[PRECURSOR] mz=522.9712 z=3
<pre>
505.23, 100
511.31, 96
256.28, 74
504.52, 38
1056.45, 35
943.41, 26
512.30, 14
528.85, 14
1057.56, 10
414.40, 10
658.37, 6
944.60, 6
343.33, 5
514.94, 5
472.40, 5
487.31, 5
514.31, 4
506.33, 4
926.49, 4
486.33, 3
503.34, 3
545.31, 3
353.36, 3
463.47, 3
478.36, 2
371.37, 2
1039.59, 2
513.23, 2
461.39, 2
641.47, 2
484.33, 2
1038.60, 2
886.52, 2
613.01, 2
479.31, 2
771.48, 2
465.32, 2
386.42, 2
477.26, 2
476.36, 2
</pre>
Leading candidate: ILGNFILDGIPAAPR
Match probability: 99%
Chemical formula: C73H119N19O19 | Precursor mass error: -0.8 ppm | Matched intensity: 63% | Cleavages seen: 8 of 14 | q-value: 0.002 | Precursor neutral mass: 1565.892 Da
Fragment matches: 343.33 is y3, 414.40 is y4, 511.31 is y5, 545.31 is b5, 658.37 is b6, 771.48 is b7, 886.52 is b8, 943.41 is b9, 472.40 is b9++, 1056.45 is b10, 528.85 is b10++, 613.01 is b12++, 641.47 is b6-NH3, 926.49 is b9-NH3, 1038.60 is b10-H2O, 1039.59 is b10-NH3, 256.28 is a3 or y5++, 512.30 is y5 M+1, 944.60 is b9 M+1, 1057.56 is b10 M+1

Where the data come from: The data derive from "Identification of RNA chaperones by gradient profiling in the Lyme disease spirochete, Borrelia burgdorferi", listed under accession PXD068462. The analysed material came from Borreliella burgdorferi. Digestion of the proteins employed trypsin. Instrument = LTQ Orbitrap Velos; fragmentation = CID. The fragment scans are low resolution (about ±0.5 m/z).